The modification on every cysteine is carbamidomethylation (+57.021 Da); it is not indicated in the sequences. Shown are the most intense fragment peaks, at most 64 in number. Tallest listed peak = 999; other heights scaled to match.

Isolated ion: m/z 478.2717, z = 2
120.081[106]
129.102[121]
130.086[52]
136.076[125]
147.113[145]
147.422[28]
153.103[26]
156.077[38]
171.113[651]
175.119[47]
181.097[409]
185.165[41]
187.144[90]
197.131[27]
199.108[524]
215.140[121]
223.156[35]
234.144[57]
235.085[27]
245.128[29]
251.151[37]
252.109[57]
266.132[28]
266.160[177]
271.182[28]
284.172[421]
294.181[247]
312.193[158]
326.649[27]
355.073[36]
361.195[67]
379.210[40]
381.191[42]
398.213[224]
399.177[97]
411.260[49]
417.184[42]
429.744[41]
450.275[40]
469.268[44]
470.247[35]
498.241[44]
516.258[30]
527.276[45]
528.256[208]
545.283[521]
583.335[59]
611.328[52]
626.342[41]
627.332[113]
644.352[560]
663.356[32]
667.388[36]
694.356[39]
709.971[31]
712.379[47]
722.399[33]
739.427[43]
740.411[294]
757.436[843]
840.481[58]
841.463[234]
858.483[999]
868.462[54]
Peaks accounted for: 147.113 -> y1, 284.172 -> y2, 398.213 -> y3, 545.283 -> y4, 644.352 -> y5, 757.436 -> y6, 858.483 -> y7, 429.744 -> y7++, 199.108 -> b2, 312.193 -> b3, 411.260 -> b4, 129.102 -> y1-H2O, 130.086 -> y1-NH3, 266.160 -> y2-H2O, 381.191 -> y3-NH3, 527.276 -> y4-H2O, 528.256 -> y4-NH3, 740.411 -> y6-NH3, 840.481 -> y7-H2O, 841.463 -> y7-NH3, 181.097 -> b2-H2O, 294.181 -> b3-H2O, 171.113 -> a2, 469.268 -> precursor-H2O++, 187.144 -> int TL-CO, 197.131 -> int TL-H2O, 215.140 -> int TL, 252.109 -> int NH, 399.177 -> int FNH, 120.081 -> Imm-F
Top candidate: PTLVFNHK, probability 99%
PTMs: none
Matched intensity: 84%
Species: Trichoplusia ni
Measured neutral mass: 954.529 Da
Residues the ladder does not order: none

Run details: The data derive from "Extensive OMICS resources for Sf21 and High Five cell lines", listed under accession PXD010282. The study covers Spodoptera frugiperda and Trichoplusia ni. Experimental condition: strain: High Five; material: cells; extract: tryptic peptides, high pH reversed-phase prefractionated; method: MaxQuant Andromeda peak list, HCD FTMS. Protease for the digest: trypsin. Multiply charged fragments may be listed at their singly charged m/z, since the data were charge-deconvoluted.